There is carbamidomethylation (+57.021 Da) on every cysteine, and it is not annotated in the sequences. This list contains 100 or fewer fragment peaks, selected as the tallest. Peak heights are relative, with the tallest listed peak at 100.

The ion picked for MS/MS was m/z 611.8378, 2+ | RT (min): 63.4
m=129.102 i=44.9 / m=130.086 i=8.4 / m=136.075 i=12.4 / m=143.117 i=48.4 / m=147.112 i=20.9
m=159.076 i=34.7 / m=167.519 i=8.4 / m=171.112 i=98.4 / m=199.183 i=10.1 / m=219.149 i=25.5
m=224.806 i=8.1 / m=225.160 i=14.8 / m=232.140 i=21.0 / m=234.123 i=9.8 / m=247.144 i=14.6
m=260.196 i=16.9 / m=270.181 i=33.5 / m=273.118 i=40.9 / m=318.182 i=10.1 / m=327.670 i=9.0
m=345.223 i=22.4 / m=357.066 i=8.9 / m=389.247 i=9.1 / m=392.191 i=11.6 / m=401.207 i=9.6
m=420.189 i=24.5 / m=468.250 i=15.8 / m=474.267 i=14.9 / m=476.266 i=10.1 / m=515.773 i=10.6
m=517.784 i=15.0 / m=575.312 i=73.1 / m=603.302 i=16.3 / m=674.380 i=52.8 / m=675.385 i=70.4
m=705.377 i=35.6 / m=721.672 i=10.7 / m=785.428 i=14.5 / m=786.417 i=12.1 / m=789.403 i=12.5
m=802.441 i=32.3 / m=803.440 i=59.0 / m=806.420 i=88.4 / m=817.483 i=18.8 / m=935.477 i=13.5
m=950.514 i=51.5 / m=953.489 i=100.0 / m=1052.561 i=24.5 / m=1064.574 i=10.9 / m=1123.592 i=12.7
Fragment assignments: 147.112 y1 +K; 260.196 y2 +I; 476.266 y4 +SE; 705.377 y7 +GTA; 806.420 y8 +T; 953.489 y9 +F; 1052.561 y10 +V; 1123.592 y11 +A; 171.112 b2 +VA; 270.181 b3 +V; 575.312 b6 +FTG; 129.102 y1-H2O; 130.086 y1-NH3; 789.403 y8-NH3; 935.477 y9-H2O; 468.250 y9-H2O^2+; 517.784 y10-H2O^2+; 143.117 a2; 219.149 VF-CO internal; 247.144 VF internal; 318.182 AVF internal
Proposed peptide: VAVFTGTASEIK
Certainty: high, 99%
Theoretical neutral mass: 1221.6605 Da; Precursor error: +0.4 ppm; Bonds covered: 9 of 11; Precursor neutral mass: 1221.661 Da
Looks chimeric with: TGNFQVTELGR [z=2] - 159.076 b2; 232.140 y2; 273.118 b3; 345.223 y3; 420.189 b4; 474.267 y4; 674.380 y6; 802.441 y7

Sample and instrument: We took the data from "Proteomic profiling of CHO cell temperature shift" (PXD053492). The specimen is from Cricetulus griseus. Sample conditions: strain: CHO-K1 (monoclonal antibody producing); material: cells; medium: SFM-II; treatment: temperature shift to 31 °C. Cleavage enzyme: trypsin. Spectra were acquired by HCD fragmentation; the instrument was Orbitrap Eclipse.